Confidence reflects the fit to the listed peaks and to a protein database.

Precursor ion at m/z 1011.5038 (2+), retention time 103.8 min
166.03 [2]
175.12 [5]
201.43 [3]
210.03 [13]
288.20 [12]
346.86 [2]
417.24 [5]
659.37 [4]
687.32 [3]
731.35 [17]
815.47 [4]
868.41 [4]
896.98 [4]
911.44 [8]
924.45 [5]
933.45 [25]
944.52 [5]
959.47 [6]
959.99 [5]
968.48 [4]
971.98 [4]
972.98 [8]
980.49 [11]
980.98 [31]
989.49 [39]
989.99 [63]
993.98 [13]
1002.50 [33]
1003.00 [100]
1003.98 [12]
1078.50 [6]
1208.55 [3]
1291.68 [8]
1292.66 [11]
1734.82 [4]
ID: TPFRNDFAEERLEELR [0.90]
Modified residues: none | Formula: C88H136N26O29 | Calculated monoisotopic mass: 2020.9967 Da | Error: -1.8 ppm | Intensity explained: 43% | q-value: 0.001 | Residues whose order the peaks leave open: T1-D6, F7-E9, L12-E13
Assigned peaks:
166.03 [2] <?>
175.12 [5] <y1>
201.43 [3] <?>
210.03 [13] <?>
288.20 [12] <y2>
346.86 [2] <?>
417.24 [5] <y3>
659.37 [4] <y5>
687.32 [3] <?>
731.35 [17] <b6>
815.47 [4] <y6>
868.41 [4] <?>
896.98 [4] <?>
911.44 [8] <?>
924.45 [5] <b15 2+>
933.45 [25] <?>
944.52 [5] <y7>
959.47 [6] <?>
959.99 [5] <?>
968.48 [4] <?>
971.98 [4] <?>
972.98 [8] <?>
980.49 [11] <?>
980.98 [31] <?>
989.49 [39] <?>
989.99 [63] <?>
993.98 [13] <?>
1002.50 [33] <p-H2O 2+>
1003.00 [100] <p-NH3 2+>
1003.98 [12] <?>
1078.50 [6] <b9>
1208.55 [3] <?>
1291.68 [8] <y10>
1292.66 [11] <?>
1734.82 [4] <b14>

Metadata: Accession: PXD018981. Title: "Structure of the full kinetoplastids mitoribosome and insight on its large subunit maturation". Species in the dataset: Leishmania tarentolae and Trypanosoma cruzi cruzi. Protein digestion was performed with trypsin. Instrument of acquisition: Q Exactive.